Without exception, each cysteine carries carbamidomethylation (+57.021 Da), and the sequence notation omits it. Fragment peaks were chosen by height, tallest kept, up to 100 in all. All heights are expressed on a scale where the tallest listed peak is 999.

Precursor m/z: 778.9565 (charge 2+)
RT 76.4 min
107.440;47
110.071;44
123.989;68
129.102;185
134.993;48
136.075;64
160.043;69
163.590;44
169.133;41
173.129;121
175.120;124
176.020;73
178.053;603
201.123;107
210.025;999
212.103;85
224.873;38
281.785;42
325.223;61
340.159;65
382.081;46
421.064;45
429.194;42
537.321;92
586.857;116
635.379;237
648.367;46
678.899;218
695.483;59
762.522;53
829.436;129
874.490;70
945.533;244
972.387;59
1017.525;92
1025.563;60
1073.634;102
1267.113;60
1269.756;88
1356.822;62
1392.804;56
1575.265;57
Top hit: SISPVKADELTLKR, probability 0.99
Molecular formula: C68H121N19O22
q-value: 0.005
Stretches of unproven order: S1-I2, D8-K13
Peak identities: 945.533 (y8), 635.379 (y11^2), 678.899 (y12^2), 175.120 (y1), 173.129 (a2), 586.857 (y10^2), 201.123 (b2), 1073.634 (y9), 537.321 (y9^2), 1269.756 (y11), 874.490 (y7), 325.223 (internal-PVK)

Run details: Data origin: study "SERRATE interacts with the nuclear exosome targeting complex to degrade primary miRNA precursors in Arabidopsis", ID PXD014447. The material is from Arabidopsis thaliana. Proteins were cut into peptides with trypsin. MS used: Q Exactive.